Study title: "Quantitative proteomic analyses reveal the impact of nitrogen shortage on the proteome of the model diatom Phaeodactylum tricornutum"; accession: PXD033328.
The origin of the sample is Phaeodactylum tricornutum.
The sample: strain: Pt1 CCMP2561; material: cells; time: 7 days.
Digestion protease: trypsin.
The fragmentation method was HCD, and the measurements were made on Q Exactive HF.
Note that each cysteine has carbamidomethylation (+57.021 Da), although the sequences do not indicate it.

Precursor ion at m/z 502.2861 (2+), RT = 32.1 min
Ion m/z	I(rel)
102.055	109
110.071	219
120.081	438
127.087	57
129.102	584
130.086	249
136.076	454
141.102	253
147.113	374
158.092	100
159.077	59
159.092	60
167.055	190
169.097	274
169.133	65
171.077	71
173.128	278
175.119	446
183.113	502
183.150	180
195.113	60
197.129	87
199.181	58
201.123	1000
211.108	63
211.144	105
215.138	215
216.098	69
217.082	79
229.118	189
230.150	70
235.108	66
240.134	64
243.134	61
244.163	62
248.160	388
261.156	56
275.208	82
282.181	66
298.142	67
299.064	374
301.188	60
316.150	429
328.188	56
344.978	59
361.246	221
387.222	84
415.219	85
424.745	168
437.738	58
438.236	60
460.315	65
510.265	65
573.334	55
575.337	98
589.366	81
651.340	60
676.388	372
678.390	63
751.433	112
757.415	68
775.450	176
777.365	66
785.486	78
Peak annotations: 201.12 (a2), 129.10 (y1-H2O), 316.15 (int(VTD)), 248.16 (y2), 147.11 (y1), 676.39 (y6), 130.09 (y1-NH3), 361.25 (y3), 229.12 (b2), 775.45 (y7), 102.06 (a1), 575.34 (y5), 415.22 (int(VVTD)), 230.15 (y2-H2O), 460.32 (y4), 211.11 (b2-H2O), 328.19 (b3)
Potential peptides:
1) EVVTDVITK - 0.99
Modified residues: none
Theoretical neutral mass: 1002.5597 Da
Mass error: -2.1 ppm
Bond coverage: 7 of 8
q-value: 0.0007
Protein match: 3-isopropylmalate dehydrogenase (IPMDH, B7G1X8)
Position in protein: 247-255
Taxon: Phaeodactylum tricornutum
Precursor neutral mass: 1002.558 Da